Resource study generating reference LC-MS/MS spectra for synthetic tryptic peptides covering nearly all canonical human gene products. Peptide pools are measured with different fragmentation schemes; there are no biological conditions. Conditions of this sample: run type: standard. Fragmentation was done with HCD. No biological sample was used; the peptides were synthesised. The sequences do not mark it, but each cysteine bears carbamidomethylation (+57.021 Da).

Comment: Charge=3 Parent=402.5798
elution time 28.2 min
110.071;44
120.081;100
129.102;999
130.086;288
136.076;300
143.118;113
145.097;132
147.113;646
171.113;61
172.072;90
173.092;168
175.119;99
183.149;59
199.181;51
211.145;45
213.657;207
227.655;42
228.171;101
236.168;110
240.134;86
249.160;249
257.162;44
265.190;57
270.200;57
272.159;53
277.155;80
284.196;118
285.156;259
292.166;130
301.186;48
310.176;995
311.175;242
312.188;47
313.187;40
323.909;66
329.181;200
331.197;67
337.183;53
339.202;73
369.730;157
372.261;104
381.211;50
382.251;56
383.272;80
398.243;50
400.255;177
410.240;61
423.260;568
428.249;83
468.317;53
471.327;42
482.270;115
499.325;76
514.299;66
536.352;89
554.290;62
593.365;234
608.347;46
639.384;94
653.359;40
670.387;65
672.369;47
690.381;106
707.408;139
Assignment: VKTAVNGLIYK (0.99)
Elemental formula: C56H96N14O15; Theoretical neutral mass: 1204.7180 Da
Labelled peaks: y1-H2O+ = 129.102 | y1-NH3+ = 130.086 | imm. Y = 136.076 | internal AV-CO = 143.118 | internal TA-CO = 145.097 | y1+ = 147.113 | internal AV = 171.113 | internal NG = 172.072 | internal TA = 173.092 | b2-NH3+ = 211.145 | b2+ = 228.171 | internal IY-CO = 249.160 | internal TAV = 272.159 | internal IY = 277.155 | internal GLI = 284.196 | internal AVN = 285.156 | y2-H2O+ = 292.166 | internal KTA = 301.186 | y2+ = 310.176 | b3-NH3+ = 312.188 | a4+ = 372.261 | internal NGLI = 398.243 | b4+ = 400.255 | y3+ = 423.260 | a5+ = 471.327 | b5+ = 499.325 | y5+ = 593.365 | b7-NH3+ = 653.359 | b7+ = 670.387 | y6-NH3+ = 690.381 | y6+ = 707.408